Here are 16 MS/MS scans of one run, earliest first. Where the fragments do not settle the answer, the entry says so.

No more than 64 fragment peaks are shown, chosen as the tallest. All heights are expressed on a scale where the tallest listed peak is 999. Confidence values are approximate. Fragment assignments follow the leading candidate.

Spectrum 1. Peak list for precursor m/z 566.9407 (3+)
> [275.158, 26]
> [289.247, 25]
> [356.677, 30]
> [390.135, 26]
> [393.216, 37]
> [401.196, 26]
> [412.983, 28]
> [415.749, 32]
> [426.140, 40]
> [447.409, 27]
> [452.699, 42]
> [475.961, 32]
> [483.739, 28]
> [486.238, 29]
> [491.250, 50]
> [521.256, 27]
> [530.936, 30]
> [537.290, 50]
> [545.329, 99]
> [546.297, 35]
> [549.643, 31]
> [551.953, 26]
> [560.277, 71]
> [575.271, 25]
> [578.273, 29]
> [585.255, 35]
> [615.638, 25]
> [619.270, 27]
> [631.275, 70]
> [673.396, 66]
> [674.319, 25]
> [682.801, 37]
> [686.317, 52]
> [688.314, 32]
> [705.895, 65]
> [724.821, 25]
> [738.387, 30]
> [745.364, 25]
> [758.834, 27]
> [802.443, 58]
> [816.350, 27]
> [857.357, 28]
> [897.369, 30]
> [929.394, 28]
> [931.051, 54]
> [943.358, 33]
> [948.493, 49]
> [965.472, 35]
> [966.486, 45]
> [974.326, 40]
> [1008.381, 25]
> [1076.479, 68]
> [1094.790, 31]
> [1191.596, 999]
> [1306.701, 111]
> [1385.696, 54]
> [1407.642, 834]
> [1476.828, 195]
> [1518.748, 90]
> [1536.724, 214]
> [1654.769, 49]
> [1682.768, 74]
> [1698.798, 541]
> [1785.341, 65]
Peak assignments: 673.40 y5 | 802.44 y6 +E | 965.47 y7 +M[Dioxidation] | 1407.64 y11 | 393.22 b3 +YKT | 897.37 b7 | 1698.80 precursor | 390.14 PEM[Dioxidation] internal
Peptide matches: {"YKTDPEM[Dioxidation]EKELQR": 0.30}
Neutral mass: 1697.800 Da

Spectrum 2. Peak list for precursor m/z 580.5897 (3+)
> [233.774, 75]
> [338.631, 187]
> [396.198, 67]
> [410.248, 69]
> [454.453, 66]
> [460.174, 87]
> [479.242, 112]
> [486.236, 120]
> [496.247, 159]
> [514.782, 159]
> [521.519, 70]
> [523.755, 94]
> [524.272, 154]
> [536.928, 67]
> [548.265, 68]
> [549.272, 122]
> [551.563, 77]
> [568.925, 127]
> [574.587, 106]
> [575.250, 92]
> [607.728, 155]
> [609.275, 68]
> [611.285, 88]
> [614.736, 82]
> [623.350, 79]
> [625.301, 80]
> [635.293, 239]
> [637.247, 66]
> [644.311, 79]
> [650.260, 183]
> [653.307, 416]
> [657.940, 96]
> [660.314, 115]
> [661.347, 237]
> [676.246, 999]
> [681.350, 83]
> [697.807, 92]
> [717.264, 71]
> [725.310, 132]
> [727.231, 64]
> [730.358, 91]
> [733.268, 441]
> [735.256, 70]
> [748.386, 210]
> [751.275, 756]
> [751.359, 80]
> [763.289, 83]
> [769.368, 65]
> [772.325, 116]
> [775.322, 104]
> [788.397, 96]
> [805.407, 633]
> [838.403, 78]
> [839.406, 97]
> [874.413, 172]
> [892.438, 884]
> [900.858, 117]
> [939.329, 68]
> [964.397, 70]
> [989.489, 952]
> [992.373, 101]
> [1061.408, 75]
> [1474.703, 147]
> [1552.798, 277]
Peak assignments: 548.27 y5 | 661.35 y6 +L | 748.39 y7 +S | 805.41 y8 +G | 892.44 y9 +S | 989.49 y10 +P | 523.76 y11(2+) +G | 751.28 b7 | 992.37 b10 +PSG | 874.41 y9-H2O | 486.24 y10-H2O(2+) | 676.25 b6-H2O | 338.63 b6-H2O(2+) | 653.31 b7-H3PO4 | 733.27 b7-H2O | 1061.41 b11-H2O | 697.81 b15-H3PO4(2+) | 574.59 precursor-H2O(3+)
Peptide matches: {"DARS[Phospho]PSGPSGSLENGTK": 0.95}
Chemical formula: C66H111N22O31P
Mass error: -2.9 ppm
Cleavages seen: 7 of 16
Taxon: Homo sapiens
Neutral mass: 1738.747 Da
Order not fixed by the main ion series: D1-S6, E13-K17

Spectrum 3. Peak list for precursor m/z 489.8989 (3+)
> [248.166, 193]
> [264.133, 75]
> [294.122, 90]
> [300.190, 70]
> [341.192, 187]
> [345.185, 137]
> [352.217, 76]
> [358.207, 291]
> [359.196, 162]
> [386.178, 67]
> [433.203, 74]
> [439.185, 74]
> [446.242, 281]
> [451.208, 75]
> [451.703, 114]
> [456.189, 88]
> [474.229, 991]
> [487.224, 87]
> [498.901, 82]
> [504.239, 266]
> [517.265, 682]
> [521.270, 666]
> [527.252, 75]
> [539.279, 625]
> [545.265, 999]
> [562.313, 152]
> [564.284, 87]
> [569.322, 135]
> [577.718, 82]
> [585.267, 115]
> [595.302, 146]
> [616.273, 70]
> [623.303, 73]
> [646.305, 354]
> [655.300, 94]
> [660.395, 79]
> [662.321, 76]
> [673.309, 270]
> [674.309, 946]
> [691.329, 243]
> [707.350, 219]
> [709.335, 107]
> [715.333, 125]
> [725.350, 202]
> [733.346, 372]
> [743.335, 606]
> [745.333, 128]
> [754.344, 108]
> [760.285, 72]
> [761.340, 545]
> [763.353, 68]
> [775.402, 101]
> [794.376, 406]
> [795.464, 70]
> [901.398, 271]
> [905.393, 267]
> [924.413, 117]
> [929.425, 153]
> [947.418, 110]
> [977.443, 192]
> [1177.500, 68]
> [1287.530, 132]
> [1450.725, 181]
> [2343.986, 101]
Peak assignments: 358.21 y3 +QT[Dehydrated]K | 521.27 y4 +Y | 707.35 y5 +W | 794.38 y6 +S | 345.19 b3 +SRT | 474.23 b4 +E | 545.27 b5 +A | 674.31 b6 +E | 761.34 b7 +S | 947.42 b8 +W | 504.24 y4-NH3 | 527.25 b5-H2O | 264.13 b5-H2O(2+) | 743.34 b7-H2O | 733.35 a7
Peptide matches: {"SRTEAESWYQT[Dehydrated]K": 0.80}
Neutral mass: 1466.675 Da

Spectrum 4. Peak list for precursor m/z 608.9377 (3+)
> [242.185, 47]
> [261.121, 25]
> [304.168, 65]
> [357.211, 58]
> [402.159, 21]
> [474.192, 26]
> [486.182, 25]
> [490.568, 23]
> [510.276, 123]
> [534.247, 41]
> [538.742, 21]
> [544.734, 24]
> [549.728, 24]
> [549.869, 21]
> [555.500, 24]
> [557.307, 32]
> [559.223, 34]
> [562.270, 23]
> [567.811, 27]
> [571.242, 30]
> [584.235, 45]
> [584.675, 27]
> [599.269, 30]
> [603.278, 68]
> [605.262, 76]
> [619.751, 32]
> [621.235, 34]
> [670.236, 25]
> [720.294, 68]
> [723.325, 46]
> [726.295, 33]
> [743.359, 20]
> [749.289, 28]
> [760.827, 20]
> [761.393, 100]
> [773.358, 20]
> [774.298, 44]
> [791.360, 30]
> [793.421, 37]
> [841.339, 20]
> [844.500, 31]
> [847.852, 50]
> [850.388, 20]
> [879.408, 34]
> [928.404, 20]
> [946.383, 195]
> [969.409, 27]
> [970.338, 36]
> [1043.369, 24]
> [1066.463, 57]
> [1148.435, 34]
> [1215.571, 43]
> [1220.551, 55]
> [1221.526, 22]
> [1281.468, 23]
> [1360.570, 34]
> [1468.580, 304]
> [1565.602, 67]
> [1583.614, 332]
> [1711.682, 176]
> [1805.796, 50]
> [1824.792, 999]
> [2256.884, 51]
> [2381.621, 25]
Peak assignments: 605.26 y4 | 720.29 y5 +D | 970.34 y7 +PE[Cation:Al] | 549.73 y8(2+) +K | 1468.58 y12 | 1583.61 y13 +D | 1711.68 y14 +K | 571.24 y14(3+) | 242.19 b2 +IK | 357.21 b3 +D | 1220.55 b11 | 402.16 y3-NH3 | 584.24 y9-H2O(2+) | 619.75 y10-H2O(2+) | 726.30 y12-NH3(2+) | 1565.60 y13-H2O | 847.85 y14-NH3(2+) | 544.73 b10-NH3(2+) | 1824.79 precursor
Peptide matches: {"IKDPDASKPEDWDER plus an aluminium ion in place of three protons (+23.958 Da), site not determined": 0.90}
Taxon: Homo sapiens
Neutral mass: 1823.791 Da

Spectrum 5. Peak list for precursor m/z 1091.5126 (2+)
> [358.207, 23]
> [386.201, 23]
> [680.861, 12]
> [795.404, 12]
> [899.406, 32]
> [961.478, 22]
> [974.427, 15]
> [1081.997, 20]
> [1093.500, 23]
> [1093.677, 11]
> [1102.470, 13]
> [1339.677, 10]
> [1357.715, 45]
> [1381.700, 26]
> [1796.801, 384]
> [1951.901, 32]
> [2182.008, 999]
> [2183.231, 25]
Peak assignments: 1102.47 y9 | 1796.80 y16 | 386.20 b4 | 795.40 b8 | 358.21 a4 | 2182.01 precursor
Peptide matches: {"TQGVPPSQGDLEYQM[Oxidation]STTAR": 0.50}
Neutral mass: 2181.011 Da

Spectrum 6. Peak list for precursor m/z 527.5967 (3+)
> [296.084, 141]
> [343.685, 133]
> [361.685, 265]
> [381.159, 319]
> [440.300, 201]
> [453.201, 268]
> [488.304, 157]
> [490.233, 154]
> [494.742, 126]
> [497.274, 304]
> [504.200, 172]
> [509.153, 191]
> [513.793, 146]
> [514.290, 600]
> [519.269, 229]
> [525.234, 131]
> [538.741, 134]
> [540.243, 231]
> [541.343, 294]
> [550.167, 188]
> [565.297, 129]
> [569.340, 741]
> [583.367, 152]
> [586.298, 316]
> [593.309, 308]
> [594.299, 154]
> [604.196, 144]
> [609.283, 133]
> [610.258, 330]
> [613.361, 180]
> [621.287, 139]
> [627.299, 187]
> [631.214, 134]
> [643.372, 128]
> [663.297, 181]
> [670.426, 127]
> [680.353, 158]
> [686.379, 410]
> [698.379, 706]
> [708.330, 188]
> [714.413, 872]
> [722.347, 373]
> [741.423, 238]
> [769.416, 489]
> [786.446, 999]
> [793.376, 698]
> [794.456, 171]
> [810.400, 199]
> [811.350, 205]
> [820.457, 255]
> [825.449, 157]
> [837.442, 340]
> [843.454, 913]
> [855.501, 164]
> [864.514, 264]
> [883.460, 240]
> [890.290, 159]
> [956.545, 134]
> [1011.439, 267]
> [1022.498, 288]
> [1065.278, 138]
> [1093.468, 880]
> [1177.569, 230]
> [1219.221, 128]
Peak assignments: 488.30 y4 | 627.30 y5 +D[Cation:Al] | 440.30 b4 | 569.34 b5 +E | 698.38 b6 +E | 769.42 b7 +A | 883.46 b8 +N | 1093.47 b10 +AD[Cation:Al] | 609.28 y5-H2O | 610.26 y5-NH3 | 538.74 b10-NH3(2+) | 541.34 a5 | 741.42 a7
Peptide matches: {"VRALEEANADLEVK plus an aluminium ion in place of three protons (+23.958 Da), site not determined": 0.90}
Neutral mass: 1579.768 Da

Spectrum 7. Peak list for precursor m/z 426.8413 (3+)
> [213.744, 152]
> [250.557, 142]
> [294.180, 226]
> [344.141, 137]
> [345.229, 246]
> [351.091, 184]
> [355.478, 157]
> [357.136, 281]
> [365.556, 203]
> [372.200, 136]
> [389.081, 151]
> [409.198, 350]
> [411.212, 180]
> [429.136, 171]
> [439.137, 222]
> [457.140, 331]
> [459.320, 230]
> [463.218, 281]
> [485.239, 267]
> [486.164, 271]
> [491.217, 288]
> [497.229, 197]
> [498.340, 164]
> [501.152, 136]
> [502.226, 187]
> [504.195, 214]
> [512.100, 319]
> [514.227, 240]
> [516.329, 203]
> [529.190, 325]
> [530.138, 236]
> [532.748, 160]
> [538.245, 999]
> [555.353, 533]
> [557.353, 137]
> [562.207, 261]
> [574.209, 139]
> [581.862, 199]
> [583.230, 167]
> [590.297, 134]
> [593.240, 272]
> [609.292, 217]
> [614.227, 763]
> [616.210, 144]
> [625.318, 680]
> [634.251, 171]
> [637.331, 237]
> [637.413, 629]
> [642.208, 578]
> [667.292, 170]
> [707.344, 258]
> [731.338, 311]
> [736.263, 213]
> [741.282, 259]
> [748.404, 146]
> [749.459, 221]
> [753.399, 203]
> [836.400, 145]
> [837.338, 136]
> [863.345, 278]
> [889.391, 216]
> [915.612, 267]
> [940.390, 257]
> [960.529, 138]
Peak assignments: none
Peptide matches: unidentified
Neutral mass: 1277.502 Da

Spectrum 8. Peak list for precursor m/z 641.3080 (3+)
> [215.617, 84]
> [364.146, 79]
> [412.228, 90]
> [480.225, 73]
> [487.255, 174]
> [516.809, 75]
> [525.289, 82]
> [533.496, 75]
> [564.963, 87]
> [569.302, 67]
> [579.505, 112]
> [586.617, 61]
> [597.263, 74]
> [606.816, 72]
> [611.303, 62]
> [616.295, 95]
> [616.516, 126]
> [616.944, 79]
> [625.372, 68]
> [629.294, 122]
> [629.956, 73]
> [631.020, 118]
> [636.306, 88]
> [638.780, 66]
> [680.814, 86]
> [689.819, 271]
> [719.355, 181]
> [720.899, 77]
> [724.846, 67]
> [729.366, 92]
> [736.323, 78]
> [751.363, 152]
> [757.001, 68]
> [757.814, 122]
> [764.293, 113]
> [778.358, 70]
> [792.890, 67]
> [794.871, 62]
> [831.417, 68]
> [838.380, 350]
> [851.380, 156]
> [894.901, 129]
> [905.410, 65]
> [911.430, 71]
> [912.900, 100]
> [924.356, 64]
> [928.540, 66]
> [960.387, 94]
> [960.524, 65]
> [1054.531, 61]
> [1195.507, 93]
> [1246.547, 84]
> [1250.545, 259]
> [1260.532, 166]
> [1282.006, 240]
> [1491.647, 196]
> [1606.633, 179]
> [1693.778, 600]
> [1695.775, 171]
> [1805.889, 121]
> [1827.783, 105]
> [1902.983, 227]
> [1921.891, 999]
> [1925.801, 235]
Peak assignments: 215.62 y4(2+) | 487.26 y5 +G | 616.30 y6 +E | 1250.55 y12 | 689.82 y13(2+) +K | 1693.78 y16 +SDL | 729.37 b7 | 1054.53 b10 +PEV | 597.26 b11(2+) +D[Cation:Al] | 680.81 y13-H2O(2+) | 794.87 y15-H2O(2+) | 838.38 y16-H2O(2+) | 851.38 b16-NH3(2+) | 1921.89 precursor
Peptide matches: {"VESDLKGPEVDIEGPEGK with an aluminium ion in place of three protons (+23.958 Da) (unlocalised)": 0.90}
Taxon: Homo sapiens
Neutral mass: 1920.902 Da

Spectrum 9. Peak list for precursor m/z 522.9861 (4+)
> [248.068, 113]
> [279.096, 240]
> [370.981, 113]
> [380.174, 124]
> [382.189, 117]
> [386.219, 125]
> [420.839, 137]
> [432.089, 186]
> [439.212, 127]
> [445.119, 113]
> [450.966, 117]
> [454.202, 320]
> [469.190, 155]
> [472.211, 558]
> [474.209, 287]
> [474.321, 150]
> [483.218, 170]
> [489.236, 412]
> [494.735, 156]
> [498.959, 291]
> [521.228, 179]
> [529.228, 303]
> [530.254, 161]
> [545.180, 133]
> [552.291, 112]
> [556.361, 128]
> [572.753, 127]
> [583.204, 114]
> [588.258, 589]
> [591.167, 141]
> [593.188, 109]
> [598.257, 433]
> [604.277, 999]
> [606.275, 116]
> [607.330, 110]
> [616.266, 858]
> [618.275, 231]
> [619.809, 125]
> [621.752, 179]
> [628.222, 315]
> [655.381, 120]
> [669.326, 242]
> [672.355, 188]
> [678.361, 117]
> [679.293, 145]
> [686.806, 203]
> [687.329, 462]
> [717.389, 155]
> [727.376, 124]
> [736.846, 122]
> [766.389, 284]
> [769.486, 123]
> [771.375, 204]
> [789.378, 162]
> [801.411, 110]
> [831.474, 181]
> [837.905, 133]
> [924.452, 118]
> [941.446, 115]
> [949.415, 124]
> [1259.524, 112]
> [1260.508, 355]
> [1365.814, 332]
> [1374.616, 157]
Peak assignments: 489.24 y4 | 604.28 y5 +D | 1374.62 y11 | 472.21 b4 | 529.23 b5 +G | 616.27 b6 +S | 1259.52 b11 | 686.81 b12(2+) +L | 679.29 y11-NH3(2+) | 454.20 b4-H2O | 598.26 b6-H2O | 621.75 b11-NH3(2+) | 949.42 b17-NH3(2+) | 545.18 ID[Cation:Al]YE internal
Peptide matches: {"RAEDGSVIDYELIDQDAR and an aluminium ion in place of three protons (+23.958 Da), position not fixed by the fragments": 0.40}
Neutral mass: 2087.915 Da

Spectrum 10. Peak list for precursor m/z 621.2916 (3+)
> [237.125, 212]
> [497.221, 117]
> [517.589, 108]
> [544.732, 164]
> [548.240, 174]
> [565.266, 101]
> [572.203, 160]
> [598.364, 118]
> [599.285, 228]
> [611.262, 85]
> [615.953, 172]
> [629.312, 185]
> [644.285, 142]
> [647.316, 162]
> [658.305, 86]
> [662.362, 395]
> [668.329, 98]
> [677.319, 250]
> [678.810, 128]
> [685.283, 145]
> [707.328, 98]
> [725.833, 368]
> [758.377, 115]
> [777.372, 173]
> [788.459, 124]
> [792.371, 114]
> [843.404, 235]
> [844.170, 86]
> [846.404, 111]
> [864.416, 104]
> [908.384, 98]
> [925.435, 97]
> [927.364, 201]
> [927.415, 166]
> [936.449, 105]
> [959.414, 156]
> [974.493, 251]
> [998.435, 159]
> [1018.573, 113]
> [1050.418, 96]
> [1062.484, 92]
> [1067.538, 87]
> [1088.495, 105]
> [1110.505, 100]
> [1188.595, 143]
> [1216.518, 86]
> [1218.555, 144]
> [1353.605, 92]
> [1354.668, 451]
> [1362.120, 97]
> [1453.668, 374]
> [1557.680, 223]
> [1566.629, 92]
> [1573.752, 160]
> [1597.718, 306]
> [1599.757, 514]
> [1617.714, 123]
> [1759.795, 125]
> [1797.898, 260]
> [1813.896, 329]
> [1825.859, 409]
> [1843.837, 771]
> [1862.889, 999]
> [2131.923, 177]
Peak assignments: 662.36 y6 | 777.37 y7 +D | 864.42 y8 +S | 544.73 y10(2+) +E[Cation:Al]A | 548.24 b4 | 927.42 b7 +ILE[Cation:Al] | 998.44 b8 +A | 598.36 y6-CH4SO | 846.40 y8-H2O | 1353.61 b12-NH3
Peptide matches: {"RFDEILEASDGIM[Oxidation]VAR with an aluminium ion in place of three protons (+23.958 Da) (unlocalised)": 0.40}
Neutral mass: 1860.853 Da

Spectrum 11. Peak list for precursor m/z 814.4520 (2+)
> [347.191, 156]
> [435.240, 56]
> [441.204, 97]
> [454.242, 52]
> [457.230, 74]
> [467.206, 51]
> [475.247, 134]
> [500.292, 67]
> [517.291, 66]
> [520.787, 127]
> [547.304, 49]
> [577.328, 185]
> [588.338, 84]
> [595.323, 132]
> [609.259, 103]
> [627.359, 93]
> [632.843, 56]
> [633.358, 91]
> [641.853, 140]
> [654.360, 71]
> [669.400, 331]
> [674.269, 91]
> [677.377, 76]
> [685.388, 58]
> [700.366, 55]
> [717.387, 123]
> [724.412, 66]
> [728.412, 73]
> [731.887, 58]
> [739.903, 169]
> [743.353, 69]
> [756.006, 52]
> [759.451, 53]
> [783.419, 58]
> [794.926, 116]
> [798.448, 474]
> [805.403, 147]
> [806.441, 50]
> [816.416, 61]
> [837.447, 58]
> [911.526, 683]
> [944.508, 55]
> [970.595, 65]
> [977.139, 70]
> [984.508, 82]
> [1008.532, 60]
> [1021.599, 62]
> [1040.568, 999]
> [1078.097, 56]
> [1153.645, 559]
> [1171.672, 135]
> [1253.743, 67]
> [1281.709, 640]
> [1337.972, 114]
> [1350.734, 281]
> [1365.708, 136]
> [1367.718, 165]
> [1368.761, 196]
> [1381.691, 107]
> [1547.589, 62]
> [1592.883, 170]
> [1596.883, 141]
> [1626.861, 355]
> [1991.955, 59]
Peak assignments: 347.19 y3 +SQL | 475.25 y4 +Q | 588.34 y5 +L | 669.40 b6 | 798.45 b7 +E | 911.53 b8 +I | 1040.57 b9 +E | 520.79 b9(2+) | 1153.65 b10 +L | 577.33 b10(2+) | 1281.71 b11 +Q | 632.84 b11-NH3(2+) | 1350.73 b12-H2O | 739.90 b13-H2O(2+)
Peptide matches: {"RTLQGLEIELQSQL": 0.50, "RTIQGLEIELQSQL": 0.50}
Neutral mass: 1626.889 Da

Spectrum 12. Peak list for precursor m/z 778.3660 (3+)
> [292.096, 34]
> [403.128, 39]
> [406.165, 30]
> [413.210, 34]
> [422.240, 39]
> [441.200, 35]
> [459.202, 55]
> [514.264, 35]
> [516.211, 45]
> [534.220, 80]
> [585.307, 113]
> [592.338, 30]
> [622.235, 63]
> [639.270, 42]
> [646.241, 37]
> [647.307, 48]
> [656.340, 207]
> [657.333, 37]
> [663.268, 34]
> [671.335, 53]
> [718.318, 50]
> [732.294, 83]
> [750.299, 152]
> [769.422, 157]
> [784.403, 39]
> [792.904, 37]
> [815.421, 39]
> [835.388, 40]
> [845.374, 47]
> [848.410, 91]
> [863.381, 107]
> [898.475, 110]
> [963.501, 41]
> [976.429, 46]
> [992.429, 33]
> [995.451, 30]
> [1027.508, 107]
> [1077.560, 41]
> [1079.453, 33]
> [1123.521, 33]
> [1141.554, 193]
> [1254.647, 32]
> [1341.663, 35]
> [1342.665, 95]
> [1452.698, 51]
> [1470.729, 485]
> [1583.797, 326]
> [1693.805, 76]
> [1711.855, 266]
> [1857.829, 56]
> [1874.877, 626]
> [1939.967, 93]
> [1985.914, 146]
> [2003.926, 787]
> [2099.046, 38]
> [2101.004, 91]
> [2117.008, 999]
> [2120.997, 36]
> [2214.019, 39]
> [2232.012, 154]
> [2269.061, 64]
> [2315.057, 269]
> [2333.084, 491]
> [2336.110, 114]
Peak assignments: 422.24 y3 +M[Oxidation]KK | 585.31 y4 +Y | 656.34 y5 +A | 769.42 y6 +L | 898.48 y7 +E | 1027.51 y8 +E | 514.26 y8(2+) | 1141.55 y9 +N | 1254.65 y10 +L | 1341.66 y11 +S | 671.34 y11(2+) | 1470.73 y12 +E | 1583.80 y13 +I | 1711.86 y14 +Q | 1874.88 y15 +M[Dioxidation] | 2003.93 y16 +E | 2117.01 y17 +L | 2232.01 y18 +D | 459.20 b4 | 622.24 b5 +M[Dioxidation] | 750.30 b6 +Q | 863.38 b7 +I | 992.43 b8 +E | 1079.45 b9 +S | 1077.56 y9-CH4SO | 1452.70 y12-H2O | 1857.83 y15-NH3 | 1985.91 y16-H2O | 2214.02 y18-H2O | 441.20 b4-H2O | 732.29 b6-H2O | 845.37 b7-H2O | 835.39 a7 | 2333.08 precursor | 292.10 M[Dioxidation]Q internal | 406.17 LEM[Dioxidation] internal | 534.22 LEM[Dioxidation]Q internal
Peptide matches: {"TDLEM[Dioxidation]QIESLNEELAYM[Oxidation]KK": 0.90}
Chemical formula: C98H161N23O38S2
Mass error: -2.3 ppm
Cleavages seen: 16 of 18
Neutral mass: 2332.076 Da
Order not fixed by the main ion series: M17-K19

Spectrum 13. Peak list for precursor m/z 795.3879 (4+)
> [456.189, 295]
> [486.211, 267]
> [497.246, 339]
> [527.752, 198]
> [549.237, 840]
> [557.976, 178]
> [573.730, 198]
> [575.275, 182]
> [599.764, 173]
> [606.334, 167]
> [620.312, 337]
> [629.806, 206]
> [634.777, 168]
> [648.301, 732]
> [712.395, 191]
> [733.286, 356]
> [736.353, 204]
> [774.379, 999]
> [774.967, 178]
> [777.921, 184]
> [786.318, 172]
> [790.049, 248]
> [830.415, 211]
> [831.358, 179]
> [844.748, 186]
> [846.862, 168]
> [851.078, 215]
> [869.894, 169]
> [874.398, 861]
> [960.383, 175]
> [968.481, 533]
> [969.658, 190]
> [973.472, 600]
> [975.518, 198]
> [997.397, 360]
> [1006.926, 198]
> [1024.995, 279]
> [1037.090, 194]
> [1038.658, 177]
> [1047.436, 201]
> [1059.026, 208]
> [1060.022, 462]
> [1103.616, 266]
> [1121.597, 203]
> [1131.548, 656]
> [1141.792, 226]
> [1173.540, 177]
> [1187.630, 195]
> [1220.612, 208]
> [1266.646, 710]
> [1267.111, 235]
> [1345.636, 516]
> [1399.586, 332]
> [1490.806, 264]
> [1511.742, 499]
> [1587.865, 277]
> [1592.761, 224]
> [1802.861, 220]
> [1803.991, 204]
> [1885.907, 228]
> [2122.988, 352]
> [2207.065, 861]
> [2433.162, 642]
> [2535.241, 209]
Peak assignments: 497.25 y8(2+) | 1060.02 y18(2+) | 1511.74 y26(2+) | 549.24 b4 | 648.30 b5 +V | 874.40 b7 +PE | 973.47 b8 +V | 1131.55 b10 +SA | 1802.86 y15-NH3 | 620.31 a5
Peptide matches: {"RDNYVPEVSALDQEIIEVDPDTKEM[Dioxidation]LK": 0.35}
Neutral mass: 3177.522 Da

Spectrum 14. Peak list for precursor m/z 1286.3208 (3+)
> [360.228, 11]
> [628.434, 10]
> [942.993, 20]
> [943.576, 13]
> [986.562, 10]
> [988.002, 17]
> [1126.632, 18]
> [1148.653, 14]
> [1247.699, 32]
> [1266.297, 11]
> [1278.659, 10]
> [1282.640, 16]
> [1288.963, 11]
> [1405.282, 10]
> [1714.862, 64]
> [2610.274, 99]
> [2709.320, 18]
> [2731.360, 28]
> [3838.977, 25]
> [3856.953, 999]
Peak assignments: none
Peptide matches: unknown
Neutral mass: 3855.941 Da

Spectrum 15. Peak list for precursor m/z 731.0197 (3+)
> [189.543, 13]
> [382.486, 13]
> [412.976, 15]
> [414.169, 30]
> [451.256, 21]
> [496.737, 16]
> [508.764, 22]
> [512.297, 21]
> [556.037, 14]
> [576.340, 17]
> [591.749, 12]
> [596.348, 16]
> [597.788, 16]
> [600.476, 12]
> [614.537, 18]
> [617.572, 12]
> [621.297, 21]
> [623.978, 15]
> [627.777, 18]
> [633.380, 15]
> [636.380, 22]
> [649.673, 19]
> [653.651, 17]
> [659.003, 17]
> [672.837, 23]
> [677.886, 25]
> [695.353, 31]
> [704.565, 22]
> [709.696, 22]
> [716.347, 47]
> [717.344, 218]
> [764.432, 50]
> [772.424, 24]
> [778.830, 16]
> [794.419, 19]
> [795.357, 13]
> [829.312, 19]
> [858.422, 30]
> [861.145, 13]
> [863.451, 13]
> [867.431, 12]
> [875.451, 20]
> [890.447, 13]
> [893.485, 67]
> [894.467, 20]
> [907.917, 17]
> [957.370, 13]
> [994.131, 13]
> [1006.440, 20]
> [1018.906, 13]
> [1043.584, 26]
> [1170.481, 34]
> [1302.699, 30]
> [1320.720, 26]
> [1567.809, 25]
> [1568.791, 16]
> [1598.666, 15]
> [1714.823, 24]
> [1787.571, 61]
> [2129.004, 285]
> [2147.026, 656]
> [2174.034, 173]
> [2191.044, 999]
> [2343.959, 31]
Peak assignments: 764.43 y6 | 893.49 y7 +E | 596.35 y10(2+) +GLK | 1320.72 y11 +E | 659.00 y16(3+) | 1170.48 b10 | 778.83 b13(2+) +KEE | 875.45 y7-H2O | 1302.70 y11-H2O | 772.42 y13-H2O(2+) | 709.70 precursor-CH4SO(3+)
Peptide matches: {"TDLEM[Oxidation]QIEGLKEELAYLR and an aluminium ion in place of three protons (+23.958 Da), position not fixed by the fragments": 0.40}
Neutral mass: 2190.037 Da

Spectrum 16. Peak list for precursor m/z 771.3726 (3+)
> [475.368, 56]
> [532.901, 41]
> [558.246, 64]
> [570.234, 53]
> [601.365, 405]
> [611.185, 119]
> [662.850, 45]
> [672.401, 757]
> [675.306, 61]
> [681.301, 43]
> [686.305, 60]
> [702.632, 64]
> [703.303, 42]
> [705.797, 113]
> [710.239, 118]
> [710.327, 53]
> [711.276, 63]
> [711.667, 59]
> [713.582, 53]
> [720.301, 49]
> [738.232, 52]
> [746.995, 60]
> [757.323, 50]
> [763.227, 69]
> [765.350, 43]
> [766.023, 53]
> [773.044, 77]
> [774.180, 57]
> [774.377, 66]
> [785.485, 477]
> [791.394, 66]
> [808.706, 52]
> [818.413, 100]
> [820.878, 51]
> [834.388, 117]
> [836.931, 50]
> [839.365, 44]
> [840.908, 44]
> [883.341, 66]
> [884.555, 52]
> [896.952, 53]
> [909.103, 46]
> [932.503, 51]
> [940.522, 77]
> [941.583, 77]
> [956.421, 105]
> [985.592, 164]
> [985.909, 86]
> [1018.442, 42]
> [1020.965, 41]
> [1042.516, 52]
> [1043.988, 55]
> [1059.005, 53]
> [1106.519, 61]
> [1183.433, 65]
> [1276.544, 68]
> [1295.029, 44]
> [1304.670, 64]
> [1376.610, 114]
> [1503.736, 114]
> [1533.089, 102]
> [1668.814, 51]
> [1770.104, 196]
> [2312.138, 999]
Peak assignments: 601.37 y5 | 672.40 y6 +A | 785.49 y7 +L | 884.56 y8 +V | 985.59 y9 +T | 611.19 b5
Peptide matches: {"VQDDEVGDGTTSVTVLAAELLR with an aluminium ion in place of three protons (+23.958 Da); the site is not settled": 0.40}
Neutral mass: 2311.096 Da

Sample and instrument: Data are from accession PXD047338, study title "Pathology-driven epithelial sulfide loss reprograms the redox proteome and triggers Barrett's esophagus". The origin of the sample is Homo sapiens. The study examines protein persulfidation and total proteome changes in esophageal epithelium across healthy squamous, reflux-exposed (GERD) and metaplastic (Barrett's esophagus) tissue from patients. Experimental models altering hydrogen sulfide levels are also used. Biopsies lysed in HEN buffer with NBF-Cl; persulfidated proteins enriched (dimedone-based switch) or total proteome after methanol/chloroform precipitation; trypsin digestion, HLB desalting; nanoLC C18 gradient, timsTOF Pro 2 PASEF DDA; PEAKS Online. Experimental condition: material: esophageal biopsy. Digest: trypsin. The peptides were measured on timsTOF Pro 2.